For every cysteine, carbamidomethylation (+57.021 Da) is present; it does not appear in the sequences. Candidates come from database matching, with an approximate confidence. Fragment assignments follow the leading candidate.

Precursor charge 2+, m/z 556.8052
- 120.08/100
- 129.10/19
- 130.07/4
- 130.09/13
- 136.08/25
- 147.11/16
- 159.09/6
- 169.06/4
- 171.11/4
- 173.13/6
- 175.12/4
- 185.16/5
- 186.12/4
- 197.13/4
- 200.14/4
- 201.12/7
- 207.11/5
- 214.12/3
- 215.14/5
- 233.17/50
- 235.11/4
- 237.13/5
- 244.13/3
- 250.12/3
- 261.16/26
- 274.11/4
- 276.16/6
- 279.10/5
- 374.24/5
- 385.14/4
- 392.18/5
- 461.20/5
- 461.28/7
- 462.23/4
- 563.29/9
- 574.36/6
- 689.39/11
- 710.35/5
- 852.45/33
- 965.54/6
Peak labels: 147.11 y1 +K | 374.24 y3 +IN | 461.28 y4 +S | 574.36 y5 +L | 689.39 y6 +D | 965.54 y8 +LY | 261.16 b2 +FL | 852.45 b7 | 129.10 y1-H2O | 130.09 y1-NH3 | 244.13 y2-NH3 | 233.17 a2 | 173.13 internal LS-CO | 201.12 internal LS | 279.10 internal YD | 392.18 internal LYD | 120.08 Imm-F | 136.08 Imm-Y
Proposed peptide: FLYDLSINK (prob. 0.99)
Modifications: none; Formula: C53H81N11O15; Precursor error: +4.0 ppm; Share of listed intensity explained: 77%; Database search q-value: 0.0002; Neutral mass: 1111.596 Da; Order not fixed by the main ion series: none

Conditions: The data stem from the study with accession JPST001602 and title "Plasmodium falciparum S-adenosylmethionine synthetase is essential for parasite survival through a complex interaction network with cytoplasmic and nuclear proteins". Recorded for this sample: organism: Plasmodium falciparum; strain: NF54; extract: streptavidin pull-down of biotinylated proteins; method: nanoLC-MS/MS Orbitrap Exploris 480 DDA positive mode. The protein sample was treated with trypsin for digestion. Acquired with HCD fragmentation.